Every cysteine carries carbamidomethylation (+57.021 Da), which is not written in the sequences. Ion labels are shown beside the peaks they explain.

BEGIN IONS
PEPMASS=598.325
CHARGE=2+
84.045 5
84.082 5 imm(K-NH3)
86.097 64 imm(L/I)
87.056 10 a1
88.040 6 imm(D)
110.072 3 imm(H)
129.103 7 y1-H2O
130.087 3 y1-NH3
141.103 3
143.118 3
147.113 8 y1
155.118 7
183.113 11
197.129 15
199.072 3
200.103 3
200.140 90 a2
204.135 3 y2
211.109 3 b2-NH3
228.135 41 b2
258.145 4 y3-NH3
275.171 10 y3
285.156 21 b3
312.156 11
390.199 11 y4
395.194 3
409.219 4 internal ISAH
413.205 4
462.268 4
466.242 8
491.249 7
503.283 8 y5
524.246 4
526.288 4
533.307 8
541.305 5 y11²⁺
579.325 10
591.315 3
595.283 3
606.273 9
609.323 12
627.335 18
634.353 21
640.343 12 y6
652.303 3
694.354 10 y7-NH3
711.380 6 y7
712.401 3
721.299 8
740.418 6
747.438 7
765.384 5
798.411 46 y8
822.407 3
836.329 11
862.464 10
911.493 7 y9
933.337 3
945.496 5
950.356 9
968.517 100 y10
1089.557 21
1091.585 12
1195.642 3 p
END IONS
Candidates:
1) NIGISAHIDAGK (99%)
Elemental formula: C51H86N16O17; Matched intensity: 63%; Bonds covered: 11 of 11; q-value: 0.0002; Stretches of unproven order: none

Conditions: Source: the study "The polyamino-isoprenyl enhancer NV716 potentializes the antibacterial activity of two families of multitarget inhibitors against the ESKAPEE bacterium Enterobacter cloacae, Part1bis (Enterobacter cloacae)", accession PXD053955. The sample analysed here came from Enterobacter cloacae. Experimental condition: strain: ATCC 23355; material: cell lysate; extract: streptavidin enrichment of click-labelled proteins. The proteins were cleaved with trypsin. Instrument = Q Exactive Plus. Fragment m/z values are singly charged equivalents where a charge could be assigned, and as recorded otherwise.